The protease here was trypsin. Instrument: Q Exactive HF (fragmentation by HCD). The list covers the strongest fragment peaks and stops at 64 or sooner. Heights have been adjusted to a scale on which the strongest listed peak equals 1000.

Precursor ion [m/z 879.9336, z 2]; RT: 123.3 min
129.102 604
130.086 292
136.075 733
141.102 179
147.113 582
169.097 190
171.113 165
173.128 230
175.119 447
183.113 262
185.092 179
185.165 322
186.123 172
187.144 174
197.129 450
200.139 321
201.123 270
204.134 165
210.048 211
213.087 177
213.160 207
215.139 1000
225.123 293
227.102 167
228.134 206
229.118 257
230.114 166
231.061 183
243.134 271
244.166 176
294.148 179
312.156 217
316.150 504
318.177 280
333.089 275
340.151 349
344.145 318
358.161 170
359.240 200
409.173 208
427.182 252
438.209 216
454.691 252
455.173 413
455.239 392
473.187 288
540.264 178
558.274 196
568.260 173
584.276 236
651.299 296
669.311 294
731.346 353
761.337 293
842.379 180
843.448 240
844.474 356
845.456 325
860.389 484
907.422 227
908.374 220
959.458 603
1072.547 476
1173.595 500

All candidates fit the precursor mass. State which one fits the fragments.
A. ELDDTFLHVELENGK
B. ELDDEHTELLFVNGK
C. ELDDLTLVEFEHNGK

Option: C; peptide: ELDDLTLVEFEHNGK. How many b and y ions does each candidate match? 6 for A, 6 for B and 13 for C.

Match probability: 0.99
Ions assigned:
- y_1, 147.113
- y_2, 204.134
- y_3, 318.177
- y_4, 455.239
- y_5, 584.276
- y_6, 731.346
- y_7, 860.389
- y_8, 959.458
- y_9, 1072.547
- y_10, 1173.595
- b_2, 243.134
- b_3, 358.161
- b_4, 473.187
- y_1-H2O, 129.102
- y_1-NH3, 130.086
- y_2-H2O, 186.123
- y_4-NH3, 438.209
- y_7-H2O, 842.379
- b_2-H2O, 225.123
- b_3-H2O, 340.151
- b_4-H2O, 455.173
- b_5-H2O, 568.260
- b_6-H2O, 669.311
- a_2, 215.139
- LV-CO internal, 185.165
- LD-CO internal, 201.123
- LV internal, 213.160
- LD internal, 229.118
- DD internal, 231.061
- LDD internal, 344.145